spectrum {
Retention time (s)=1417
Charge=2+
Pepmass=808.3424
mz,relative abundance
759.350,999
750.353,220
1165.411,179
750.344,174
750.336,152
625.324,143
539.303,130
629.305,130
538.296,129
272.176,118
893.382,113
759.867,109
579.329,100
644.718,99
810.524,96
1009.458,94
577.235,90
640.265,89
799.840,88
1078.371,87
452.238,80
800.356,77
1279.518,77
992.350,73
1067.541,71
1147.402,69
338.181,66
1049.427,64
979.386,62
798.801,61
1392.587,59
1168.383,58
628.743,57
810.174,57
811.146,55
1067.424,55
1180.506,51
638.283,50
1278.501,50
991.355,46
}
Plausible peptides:
1. SHLLSSS[Phospho]DAEGNYR 0.95
PTMs: phosphorylation on S7 | Calculated monoisotopic mass: 1614.6675 Da | Error: +1.7 ppm | Explained intensity: 48% | Bond coverage: 6 of 13 | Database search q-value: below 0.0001 | Protein: Nucleosome-remodeling factor subunit BPTF (BPTF, Q12830) | Residues: 1611-1624 | Species: Homo sapiens | Neutral mass: 1614.670 Da
Peak assignments:
b3 338.181
b5 538.296
b6 625.324
y5 638.283
precursor-H3PO4²⁺ 759.350
precursor-NH3²⁺ 799.840
y8-H3PO4 893.382
y8 991.355
b10-H3PO4 1009.458
y10-H3PO4 1067.424
y9 1078.371
y10-H2O 1147.402
y10 1165.411
b12-H3PO4 1180.506
b12 1278.501

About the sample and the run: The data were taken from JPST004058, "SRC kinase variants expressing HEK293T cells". The specimen is from Homo sapiens. Sample details: strain: HEK293T; material: cell lysate; extract: TiO2 phosphopeptide enrichment. Digested with trypsin.